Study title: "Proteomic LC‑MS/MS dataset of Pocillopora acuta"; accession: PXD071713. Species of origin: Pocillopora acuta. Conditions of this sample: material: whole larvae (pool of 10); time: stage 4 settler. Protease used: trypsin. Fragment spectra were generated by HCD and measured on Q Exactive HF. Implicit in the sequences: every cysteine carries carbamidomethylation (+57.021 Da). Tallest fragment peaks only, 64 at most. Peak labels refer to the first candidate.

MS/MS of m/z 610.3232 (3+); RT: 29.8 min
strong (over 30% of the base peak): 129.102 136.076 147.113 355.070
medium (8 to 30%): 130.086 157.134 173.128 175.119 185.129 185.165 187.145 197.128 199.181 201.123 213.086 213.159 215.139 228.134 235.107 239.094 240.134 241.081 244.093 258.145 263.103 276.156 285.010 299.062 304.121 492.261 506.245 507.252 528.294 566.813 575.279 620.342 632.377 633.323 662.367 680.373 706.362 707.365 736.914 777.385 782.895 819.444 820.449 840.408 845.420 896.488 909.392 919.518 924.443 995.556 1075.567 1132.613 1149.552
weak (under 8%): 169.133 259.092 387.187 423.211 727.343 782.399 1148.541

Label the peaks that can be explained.
imm Y (136.076) | y1 (175.119) | y7 (896.488) | y8 (995.556) | y11²⁺ (680.373) | y12²⁺ (736.914) | y9²⁺ (566.813) | y5 (632.377) | y9 (1132.613)

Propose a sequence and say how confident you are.
(+42.01)-ADQINIHVTYEVTKR, 99%

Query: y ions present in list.
y1, y5, y7, y8, y9, y11 and y12.